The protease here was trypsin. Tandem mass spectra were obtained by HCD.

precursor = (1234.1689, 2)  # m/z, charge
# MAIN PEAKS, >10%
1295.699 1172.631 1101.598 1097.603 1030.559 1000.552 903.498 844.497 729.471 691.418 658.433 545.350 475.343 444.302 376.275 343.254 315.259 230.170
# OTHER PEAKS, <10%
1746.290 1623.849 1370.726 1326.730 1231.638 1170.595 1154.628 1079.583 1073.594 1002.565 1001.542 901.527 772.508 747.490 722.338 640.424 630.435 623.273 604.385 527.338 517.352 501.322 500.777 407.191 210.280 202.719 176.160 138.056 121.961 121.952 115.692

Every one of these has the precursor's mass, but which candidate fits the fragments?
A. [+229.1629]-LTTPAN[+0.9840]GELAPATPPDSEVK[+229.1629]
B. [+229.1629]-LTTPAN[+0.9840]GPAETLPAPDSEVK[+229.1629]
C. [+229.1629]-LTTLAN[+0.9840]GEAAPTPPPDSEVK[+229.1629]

C
The counts of b and y ions that match are 12 for A, 8 for B and 20 for C.

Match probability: 99%
Ions assigned: 1097.60 [y8] | 844.50 [b6] | 230.17 [intact tag] | 729.47 [b5] | 1000.55 [y7] | 545.35 [b3] | 691.42 [y4] | 658.43 [b4] | 1172.63 [b10] | 1101.60 [b9] | 376.28 [y1] | 343.25 [b1] | 1030.56 [b8] | 444.30 [b2] | 475.34 [y2] | 903.50 [y6] | 1295.70 [y10] | 315.26 [a1] | 407.19 [internal PPPD] | 901.53 [b7] | 1623.85 [y14] | 630.44 [a4] | 1370.73 [b12] | 1079.58 [y8-H2O] | 604.39 [y3] | 527.34 [b3-H2O] | 517.35 [a3] | 1002.57 [a8] | 640.42 [b4-H2O] | 1154.63 [b10-H2O]